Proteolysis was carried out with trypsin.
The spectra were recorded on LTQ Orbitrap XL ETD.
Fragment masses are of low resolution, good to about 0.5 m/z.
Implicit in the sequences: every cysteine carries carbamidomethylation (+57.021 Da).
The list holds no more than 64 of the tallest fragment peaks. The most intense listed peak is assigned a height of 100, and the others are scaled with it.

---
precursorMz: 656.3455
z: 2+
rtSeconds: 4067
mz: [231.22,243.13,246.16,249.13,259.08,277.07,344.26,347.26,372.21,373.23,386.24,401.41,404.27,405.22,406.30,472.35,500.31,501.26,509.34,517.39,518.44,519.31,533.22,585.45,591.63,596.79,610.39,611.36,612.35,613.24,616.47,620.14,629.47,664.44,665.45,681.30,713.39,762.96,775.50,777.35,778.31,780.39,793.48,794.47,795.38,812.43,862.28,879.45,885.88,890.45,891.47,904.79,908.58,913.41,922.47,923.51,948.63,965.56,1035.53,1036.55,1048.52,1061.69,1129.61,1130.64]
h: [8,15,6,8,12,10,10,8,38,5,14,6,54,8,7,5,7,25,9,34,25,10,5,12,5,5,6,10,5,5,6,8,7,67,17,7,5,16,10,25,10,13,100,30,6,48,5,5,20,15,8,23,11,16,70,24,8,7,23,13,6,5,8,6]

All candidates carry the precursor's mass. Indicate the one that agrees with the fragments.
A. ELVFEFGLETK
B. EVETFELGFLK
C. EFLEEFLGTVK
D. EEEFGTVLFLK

Option C: EFLEEFLGTVK.

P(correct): 0.99
Fragment annotation: 246.16 [y2+], 347.26 [y3+], 404.27 [y4+], 517.39 [y5+], 664.44 [y6+], 793.48 [y7+], 922.47 [y8+], 1035.53 [y9+], 277.07 [b2+], 519.31 [b4+], 795.38 [b6+], 908.58 [b7+], 965.56 [b8+], 386.24 [y4-H2O+], 500.31 [y5-NH3+], 775.50 [y7-H2O+], 509.34 [y9-H2O++], 259.08 [b2-H2O+], 372.21 [b3-H2O+], 501.26 [b4-H2O+], 777.35 [b6-H2O+], 890.45 [b7-H2O+], 1048.52 [b9-H2O+], 249.13 [a2+], 405.22 [y4+ isotope], 665.45 [y6+ isotope], 778.31 [b6-H2O+ isotope], 794.47 [y7+ isotope], 923.51 [y8+ isotope], 1036.55 [y9+ isotope]